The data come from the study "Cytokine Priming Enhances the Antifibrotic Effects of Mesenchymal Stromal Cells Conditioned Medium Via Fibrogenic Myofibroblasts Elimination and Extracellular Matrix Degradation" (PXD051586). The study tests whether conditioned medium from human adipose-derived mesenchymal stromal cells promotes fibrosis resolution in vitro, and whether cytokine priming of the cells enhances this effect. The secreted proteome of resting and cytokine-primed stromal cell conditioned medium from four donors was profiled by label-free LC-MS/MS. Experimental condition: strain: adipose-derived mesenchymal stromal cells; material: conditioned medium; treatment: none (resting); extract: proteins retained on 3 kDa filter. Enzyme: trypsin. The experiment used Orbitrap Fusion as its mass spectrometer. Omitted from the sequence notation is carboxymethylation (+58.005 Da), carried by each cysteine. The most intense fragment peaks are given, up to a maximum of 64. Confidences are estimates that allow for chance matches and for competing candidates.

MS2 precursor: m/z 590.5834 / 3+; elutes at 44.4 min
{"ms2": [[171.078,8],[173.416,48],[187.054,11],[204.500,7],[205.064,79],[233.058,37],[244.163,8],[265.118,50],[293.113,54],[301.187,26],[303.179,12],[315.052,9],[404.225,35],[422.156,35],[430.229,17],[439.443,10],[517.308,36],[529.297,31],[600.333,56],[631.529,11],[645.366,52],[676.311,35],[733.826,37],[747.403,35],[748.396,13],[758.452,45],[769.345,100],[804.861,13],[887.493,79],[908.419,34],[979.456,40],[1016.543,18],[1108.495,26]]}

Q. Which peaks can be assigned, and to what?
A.
- 244.163: y2 +PK
- 301.187: y3 +G
- 430.229: y4 +E
- 529.297: y5 +V
- 600.333: y6 +A
- 747.403: y7 +F
- 908.419: y8 +C
- 979.456: y9 +A
- 1108.495: y10 +E
- 676.311: y12 2+ +DK
- 733.826: y13 2+ +D
- 769.345: y14 2+ +A
- 804.861: y15 2+ +A
- 233.058: b2 +CA
- 205.064: a2

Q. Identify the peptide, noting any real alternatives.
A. CAADDKEACFAVEGPK (confidence 99%)

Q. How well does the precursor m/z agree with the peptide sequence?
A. Calculated m/z: 590.5834; error: 0.0 ppm.

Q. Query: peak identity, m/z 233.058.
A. The ion observed at m/z 233.058 is b2. It represents the first 2 residues (CA), charge 1+.

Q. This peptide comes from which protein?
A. Albumin (ALB, P02769, Bos taurus), residues 582 to 597.

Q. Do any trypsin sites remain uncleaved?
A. The peptide has 1, after K6.